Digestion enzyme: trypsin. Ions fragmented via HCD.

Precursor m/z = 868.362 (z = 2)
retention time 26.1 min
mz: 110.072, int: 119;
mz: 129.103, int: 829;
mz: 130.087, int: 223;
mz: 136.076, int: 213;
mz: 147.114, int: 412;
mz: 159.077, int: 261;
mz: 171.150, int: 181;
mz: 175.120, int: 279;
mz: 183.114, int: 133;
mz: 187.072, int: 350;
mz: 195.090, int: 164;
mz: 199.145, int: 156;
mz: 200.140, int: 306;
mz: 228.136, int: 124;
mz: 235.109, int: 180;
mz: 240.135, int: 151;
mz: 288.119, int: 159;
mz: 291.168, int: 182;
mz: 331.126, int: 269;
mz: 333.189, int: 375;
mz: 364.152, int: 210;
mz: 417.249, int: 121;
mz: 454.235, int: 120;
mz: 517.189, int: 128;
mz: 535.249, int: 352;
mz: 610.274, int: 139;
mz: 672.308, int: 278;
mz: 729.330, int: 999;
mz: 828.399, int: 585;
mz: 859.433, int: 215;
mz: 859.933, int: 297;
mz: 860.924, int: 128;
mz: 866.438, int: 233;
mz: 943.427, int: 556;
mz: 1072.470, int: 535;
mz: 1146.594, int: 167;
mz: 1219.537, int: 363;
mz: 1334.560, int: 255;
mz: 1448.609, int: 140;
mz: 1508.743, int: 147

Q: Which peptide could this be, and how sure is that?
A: DATNDFEDVGHSDSAR
Assignment confidence: confident, 99%

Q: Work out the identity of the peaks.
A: 110.072 is immonium H, 159.077 is a2, 175.120 is y1, 187.072 is b2, 195.090 is internal-GH, 288.119 is b3, 331.126 is internal-TND, 333.189 is y3, 517.189 is b5, 535.249 is y5, 610.274 is y11^2+, 672.308 is y6, 729.330 is y7, 828.399 is y8, 943.427 is y9, 1072.470 is y10, 1219.537 is y11, 1334.560 is y12, 1448.609 is y13

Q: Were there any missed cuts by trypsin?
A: No missed cleavages.

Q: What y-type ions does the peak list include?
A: y1, y3, y5, y6, y7, y8, y9, y10, y11, y12 and y13.

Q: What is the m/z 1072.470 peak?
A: m/z 1072.470 is due to y10, that is, the last 10 residues (EDVGHSDSAR), charge 1+.

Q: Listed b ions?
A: b2, b3 and b5.